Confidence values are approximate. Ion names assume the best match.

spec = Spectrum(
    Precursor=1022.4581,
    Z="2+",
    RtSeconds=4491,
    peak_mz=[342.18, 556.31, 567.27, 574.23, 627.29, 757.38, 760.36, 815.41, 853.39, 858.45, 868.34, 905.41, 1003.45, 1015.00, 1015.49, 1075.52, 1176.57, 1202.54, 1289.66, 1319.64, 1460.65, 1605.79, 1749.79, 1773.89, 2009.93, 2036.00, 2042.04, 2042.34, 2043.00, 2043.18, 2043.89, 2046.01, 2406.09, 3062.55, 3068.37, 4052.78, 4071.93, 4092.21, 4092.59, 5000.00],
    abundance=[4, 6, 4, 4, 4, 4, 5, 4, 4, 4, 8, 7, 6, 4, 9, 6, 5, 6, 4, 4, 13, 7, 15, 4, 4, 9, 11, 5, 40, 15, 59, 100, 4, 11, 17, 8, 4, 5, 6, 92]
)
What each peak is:
905.41,y7+
1075.52,y9+ +GL
1176.57,y10+ +T
1289.66,y11+ +I
1749.79,y15+
868.34,b7+
2043.89,prec+
Proposed peptides:
- FM(ox)C(cam)GNEITGLDC(cam)SLWPK [90%]
PTMs: oxidation on M2, carbamidomethylation on C3 and carbamidomethylation on C12 | Formula: C88H134N22O28S3 | Monoisotopic mass: 2042.8900 Da | Intensity explained: 20% | Cleavages seen: 5 of 16 | Measured neutral mass: 2042.902 Da

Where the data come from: Organism(s): Adineta vaga. Sample conditions: material: whole animal soluble protein extract. enzyme=trypsin. Instrument | timsTOF Pro.